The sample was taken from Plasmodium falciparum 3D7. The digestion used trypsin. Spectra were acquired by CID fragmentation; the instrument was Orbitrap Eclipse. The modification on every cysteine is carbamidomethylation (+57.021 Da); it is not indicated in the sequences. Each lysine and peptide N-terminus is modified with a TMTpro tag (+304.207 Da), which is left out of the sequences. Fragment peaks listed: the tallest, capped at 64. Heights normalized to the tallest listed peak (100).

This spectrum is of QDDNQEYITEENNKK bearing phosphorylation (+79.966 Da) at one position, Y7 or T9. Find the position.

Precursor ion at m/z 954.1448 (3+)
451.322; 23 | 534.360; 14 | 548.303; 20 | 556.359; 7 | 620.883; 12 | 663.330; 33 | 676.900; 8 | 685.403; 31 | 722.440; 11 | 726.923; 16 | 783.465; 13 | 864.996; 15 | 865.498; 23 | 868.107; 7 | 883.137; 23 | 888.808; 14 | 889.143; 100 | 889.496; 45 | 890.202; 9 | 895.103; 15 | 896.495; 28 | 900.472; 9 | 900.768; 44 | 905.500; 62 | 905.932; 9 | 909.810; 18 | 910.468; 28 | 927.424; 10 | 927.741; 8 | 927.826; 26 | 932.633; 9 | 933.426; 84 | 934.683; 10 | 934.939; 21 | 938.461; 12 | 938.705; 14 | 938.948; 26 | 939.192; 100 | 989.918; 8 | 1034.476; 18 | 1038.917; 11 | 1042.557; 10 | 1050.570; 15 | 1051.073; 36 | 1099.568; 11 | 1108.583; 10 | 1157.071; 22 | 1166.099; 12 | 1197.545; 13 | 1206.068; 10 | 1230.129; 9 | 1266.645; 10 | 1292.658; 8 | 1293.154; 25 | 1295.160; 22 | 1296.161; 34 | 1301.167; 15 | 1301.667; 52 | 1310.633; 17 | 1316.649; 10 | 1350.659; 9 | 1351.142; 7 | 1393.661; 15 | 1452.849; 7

The modified site is T9, giving QDDNQEYIT(+79.97)EENNKK. Ion evidence (b7 at 1197.545 and b8 at 1310.633) fits T9, not Y7.

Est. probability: 99%
Peak annotations: 1051.073: y12-H3PO4^2+i, 663.330: b3, 685.403: y6^2, 865.498: y9-H3PO4^2+i, 451.322: y1, 1157.071: y13^2, 548.303: b2, 1034.476: b6, 1310.633: b8, 726.923: y7-H3PO4^2, 864.996: y9-H3PO4^2, 1393.661: b9-H3PO4, 1050.570: y12-H3PO4^2, 1197.545: b7, 783.465: y8-H3PO4^2, 620.883: y5^2, 1099.568: y12^2, 1206.068: y14-NH3^2, 1452.849: y7-H3PO4, 556.359: y4^2